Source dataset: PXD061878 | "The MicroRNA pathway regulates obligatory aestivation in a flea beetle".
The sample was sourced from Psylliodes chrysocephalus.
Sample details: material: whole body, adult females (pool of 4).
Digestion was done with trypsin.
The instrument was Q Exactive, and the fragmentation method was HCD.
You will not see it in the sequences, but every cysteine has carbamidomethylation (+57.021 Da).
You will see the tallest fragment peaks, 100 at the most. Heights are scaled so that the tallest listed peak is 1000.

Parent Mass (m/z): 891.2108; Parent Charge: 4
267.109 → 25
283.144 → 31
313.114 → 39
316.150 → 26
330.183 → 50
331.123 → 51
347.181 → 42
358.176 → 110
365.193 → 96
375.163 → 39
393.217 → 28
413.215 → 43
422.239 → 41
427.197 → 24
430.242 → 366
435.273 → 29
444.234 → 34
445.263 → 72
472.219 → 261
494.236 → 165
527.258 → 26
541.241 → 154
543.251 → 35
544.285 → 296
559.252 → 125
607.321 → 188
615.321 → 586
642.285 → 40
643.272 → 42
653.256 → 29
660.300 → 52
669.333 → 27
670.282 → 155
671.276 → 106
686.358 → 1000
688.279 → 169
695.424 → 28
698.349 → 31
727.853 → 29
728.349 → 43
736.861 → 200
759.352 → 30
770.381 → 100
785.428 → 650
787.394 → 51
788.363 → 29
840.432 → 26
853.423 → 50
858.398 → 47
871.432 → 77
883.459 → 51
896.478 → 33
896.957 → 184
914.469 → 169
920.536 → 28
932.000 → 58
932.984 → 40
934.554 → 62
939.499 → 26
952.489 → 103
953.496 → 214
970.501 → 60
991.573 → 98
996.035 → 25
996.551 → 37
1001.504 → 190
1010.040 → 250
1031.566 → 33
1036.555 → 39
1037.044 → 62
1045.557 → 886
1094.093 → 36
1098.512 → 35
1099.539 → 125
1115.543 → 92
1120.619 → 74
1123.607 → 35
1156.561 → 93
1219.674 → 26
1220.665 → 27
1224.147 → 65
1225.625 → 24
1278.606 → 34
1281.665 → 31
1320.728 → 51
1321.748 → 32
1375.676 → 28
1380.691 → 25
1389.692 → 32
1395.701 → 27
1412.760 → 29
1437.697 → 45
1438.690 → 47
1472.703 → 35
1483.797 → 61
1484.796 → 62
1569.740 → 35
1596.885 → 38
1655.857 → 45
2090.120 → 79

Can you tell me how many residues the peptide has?
33 residues.

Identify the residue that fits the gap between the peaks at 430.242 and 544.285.
The spacing of 114.043 matches asparagine (N), whose residue mass is 114.043.

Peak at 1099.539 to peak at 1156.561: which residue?
The gap equals 57.022 and corresponds to glycine (G), which has a residue mass of 57.021.

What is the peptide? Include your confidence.
* NIHEIYTVEGPAAFLHILAPPYNSEVAANPSAR, 99%

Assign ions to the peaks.
internal HE (267.109); internal NSE-H2O (313.114); internal SEV (316.150); internal NSE (331.123); b3-H2O (347.181); internal PPY (358.176); b3 (365.193); y8²⁺ (393.217); y4-NH3 (413.215); y4 (430.242); internal HILA (435.273); internal PPYN (472.219); b4 (494.236); y5-NH3 (527.258); y5 (544.285); internal PPYNS (559.252); b5 (607.321); y6 (615.321); y7-NH3 (669.333); y7 (686.358); b13²⁺ (698.349); y14-H2O²⁺ (727.853); y14-NH3²⁺ (728.349); y14²⁺ (736.861); b6 (770.381); y8 (785.428); b7-H2O (853.423); b7 (871.432); b24³⁺ (883.459); b16²⁺ (896.957); y9 (914.469); b8-H2O (952.489); b17²⁺ (953.496); b8 (970.501); y10 (1001.504); b18²⁺ (1010.040); b19-H2O²⁺ (1036.555); b19-NH3²⁺ (1037.044); b19²⁺ (1045.557); b20²⁺ (1094.093); y11-NH3 (1098.512); b9 (1099.539); y11 (1115.543); b10 (1156.561); b22²⁺ (1224.147); y12 (1278.606); b25-NH3²⁺ (1380.691); b13 (1395.701); y14 (1472.703); b15 (1655.857); b19 (2090.120)

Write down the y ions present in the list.
y4, y5, y6, y7, y8, y9, y10, y11, y12 and y14.

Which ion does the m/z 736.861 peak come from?
m/z 736.861 corresponds to y14²⁺, i.e. the last 14 residues (PPYNSEVAANPSAR), charge 2+.

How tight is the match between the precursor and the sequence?
The error is +2.5 ppm, given a calculated m/z of 891.2086.

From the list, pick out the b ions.
b3, b4, b5, b6, b7, b8, b9, b10, b13, b15, b16, b17, b18, b19, b20, b22 and b24.